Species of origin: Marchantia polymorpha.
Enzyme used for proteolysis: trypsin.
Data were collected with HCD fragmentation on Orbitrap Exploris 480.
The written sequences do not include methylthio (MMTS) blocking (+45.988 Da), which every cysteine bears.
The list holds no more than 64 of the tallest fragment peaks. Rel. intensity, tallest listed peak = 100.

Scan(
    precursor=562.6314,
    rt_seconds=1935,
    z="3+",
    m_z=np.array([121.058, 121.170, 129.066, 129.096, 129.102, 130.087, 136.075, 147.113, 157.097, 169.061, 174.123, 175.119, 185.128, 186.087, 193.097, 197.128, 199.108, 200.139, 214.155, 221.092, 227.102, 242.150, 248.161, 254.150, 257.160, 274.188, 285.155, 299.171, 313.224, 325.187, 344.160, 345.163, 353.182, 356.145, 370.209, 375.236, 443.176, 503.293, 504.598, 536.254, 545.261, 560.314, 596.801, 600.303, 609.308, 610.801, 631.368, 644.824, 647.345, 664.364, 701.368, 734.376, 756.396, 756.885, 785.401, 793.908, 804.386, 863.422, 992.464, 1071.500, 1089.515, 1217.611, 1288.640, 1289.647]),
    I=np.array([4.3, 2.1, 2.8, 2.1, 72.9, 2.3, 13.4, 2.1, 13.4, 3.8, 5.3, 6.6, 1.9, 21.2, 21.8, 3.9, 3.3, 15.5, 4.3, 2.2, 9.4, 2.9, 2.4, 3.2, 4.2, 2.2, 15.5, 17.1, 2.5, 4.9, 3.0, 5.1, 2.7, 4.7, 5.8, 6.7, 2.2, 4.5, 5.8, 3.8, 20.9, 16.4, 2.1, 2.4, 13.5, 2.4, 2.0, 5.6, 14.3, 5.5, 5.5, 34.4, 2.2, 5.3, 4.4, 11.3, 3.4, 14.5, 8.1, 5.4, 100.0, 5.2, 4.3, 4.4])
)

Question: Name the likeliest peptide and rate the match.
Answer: VGQLAKPEESSGQTVR [secure]

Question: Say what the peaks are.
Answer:
129.102 → a2
157.097 → b2
175.119 → y1
185.128 → int(LA)
186.087 → int(GQ)
199.108 → int(PE-CO)
200.139 → int(AK)
214.155 → int(QL-CO)
227.102 → int(PE)
242.150 → int(QL)
257.160 → a3
274.188 → y2
285.155 → b3
299.171 → int(GQL)
313.224 → int(LAK)
356.145 → int(PEE)
370.209 → int(GQLA)
375.236 → y3
443.176 → int(PEES)
503.293 → y4
536.254 → y10-H2O^2
545.261 → y10^2
560.314 → y5
600.303 → y11-H2O^2
609.308 → y11^2
644.824 → y12^2
647.345 → y6
701.368 → y13^2
734.376 → y7
756.885 → y14-NH3^2
785.401 → y15-NH3^2
793.908 → y15^2
863.422 → y8
992.464 → y9
1071.500 → y10-H2O
1089.515 → y10
1217.611 → y11
1288.640 → y12
1289.647 → y12 isotope